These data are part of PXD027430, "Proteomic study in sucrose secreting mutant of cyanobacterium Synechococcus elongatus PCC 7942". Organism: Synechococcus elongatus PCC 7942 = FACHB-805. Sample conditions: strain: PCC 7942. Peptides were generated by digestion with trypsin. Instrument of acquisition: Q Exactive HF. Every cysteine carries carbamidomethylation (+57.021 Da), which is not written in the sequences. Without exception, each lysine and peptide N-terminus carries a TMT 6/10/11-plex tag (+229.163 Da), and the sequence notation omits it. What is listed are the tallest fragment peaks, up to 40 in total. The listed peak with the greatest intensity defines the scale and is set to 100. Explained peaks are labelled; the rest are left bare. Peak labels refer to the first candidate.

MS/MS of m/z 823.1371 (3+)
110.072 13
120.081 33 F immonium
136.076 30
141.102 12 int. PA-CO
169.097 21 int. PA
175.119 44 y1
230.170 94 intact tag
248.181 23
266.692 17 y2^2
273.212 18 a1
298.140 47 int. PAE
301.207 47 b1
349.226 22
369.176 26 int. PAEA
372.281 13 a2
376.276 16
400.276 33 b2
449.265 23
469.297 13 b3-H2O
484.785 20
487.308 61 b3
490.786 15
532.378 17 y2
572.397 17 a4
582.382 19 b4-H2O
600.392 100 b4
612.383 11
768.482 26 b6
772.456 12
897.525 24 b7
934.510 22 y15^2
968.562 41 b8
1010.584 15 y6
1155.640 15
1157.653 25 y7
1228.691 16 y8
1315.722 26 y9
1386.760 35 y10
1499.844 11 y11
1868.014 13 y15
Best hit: AVSLPAEAIASAFTTFEKR
Probability: 0.99
Other contenders: none
Modified residues: only the fixed ones
Formula: C107[13C]8H185N25[15N]2O32
Calculated monoisotopic mass: 2466.3888 Da
Precursor error: +0.3 ppm
Cleavages seen: 14 of 18